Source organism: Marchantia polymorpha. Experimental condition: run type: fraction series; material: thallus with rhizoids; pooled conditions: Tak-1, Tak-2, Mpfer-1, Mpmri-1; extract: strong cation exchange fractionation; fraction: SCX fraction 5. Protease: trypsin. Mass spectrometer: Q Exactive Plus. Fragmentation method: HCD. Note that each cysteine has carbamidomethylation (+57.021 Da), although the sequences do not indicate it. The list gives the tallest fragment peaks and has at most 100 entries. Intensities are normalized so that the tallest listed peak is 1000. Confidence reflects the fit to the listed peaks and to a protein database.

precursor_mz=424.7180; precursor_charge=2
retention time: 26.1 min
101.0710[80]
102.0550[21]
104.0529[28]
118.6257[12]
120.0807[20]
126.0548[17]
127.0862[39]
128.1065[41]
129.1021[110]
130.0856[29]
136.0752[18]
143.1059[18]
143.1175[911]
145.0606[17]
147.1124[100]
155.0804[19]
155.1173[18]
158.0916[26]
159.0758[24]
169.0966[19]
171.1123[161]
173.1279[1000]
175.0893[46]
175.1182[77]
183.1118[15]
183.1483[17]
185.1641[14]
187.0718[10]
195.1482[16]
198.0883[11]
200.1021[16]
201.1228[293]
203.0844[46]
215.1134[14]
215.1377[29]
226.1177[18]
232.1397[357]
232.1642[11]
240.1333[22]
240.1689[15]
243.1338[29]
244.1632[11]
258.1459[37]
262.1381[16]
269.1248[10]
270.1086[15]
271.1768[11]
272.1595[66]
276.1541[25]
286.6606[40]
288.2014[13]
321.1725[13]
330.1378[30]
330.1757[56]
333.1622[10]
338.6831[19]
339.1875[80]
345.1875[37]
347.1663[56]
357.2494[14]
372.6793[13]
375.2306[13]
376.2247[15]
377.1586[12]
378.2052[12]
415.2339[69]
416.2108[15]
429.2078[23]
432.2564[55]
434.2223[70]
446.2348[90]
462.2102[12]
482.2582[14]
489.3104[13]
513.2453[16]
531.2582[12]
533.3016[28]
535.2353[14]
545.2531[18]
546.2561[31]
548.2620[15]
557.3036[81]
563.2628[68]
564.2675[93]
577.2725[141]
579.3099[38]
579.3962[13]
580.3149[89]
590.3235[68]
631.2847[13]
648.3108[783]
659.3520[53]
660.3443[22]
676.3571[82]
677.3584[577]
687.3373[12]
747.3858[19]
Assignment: TVAMVDGR
Probability correct: 99%
Formula: C34H61N11O12S
Matched intensity: 60%
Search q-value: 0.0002
Measured neutral mass: 847.421 Da
Fragment annotation:
a2 173.1279
internal VA-CO 143.1175
y6 648.3108
y2 232.1397
b2 201.1228
internal VA 171.1123
y5 577.2725
y4 446.2348
y1 175.1182
b3 272.1595
y3 347.1663
internal AM-CO 175.0893
internal AM 203.0844
y3-NH3 330.1378
imm. M 104.0529
y1-NH3 158.0916
y4-NH3 429.2078
y7 747.3858
b2-H2O 183.1118
y2-NH3 215.1134
y6-NH3 631.2847
a3 244.1632